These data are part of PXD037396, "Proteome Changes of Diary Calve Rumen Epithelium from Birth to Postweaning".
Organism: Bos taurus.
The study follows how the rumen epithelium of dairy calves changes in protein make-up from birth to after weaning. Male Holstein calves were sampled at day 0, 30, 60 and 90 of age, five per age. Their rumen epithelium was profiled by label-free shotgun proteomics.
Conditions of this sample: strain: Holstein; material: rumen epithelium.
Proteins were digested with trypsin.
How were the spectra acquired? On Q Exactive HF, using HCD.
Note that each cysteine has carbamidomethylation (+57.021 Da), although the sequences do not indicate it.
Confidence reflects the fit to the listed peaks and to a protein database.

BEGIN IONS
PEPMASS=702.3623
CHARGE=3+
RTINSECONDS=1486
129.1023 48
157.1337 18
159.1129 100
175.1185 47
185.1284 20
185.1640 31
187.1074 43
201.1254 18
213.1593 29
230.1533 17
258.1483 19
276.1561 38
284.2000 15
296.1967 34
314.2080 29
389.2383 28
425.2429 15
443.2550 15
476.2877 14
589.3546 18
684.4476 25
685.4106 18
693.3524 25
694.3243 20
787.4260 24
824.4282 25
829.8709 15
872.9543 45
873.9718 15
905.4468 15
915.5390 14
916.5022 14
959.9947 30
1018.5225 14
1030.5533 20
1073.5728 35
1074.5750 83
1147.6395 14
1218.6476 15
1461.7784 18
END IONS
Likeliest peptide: SVSSPSVSSGTVDKPVDLSTR
Confidence: 90%
Chemical formula: C87H149N25O35
Calculated monoisotopic mass: 2104.0648 Da
Precursor error: +0.1 ppm
Explained intensity: 35%
Bonds covered: 9 of 20
Protein: E3 SUMO-protein ligase RanBP2 (RANBP2, P48820)
Location: 668-688
Organism: Bos taurus
Precursor neutral mass: 2104.065 Da
Order not fixed by the main ion series: S1-V2, S6-V7, S8-V12, P15-D17, L18-T20
Assigned peaks:
159.11 a2
175.12 y1
187.11 b2
476.29 y4
787.43 y7
824.43 y16(2+)
872.95 y17(2+)
915.54 y8
959.99 y19(2+)
1030.55 y9
1461.78 y14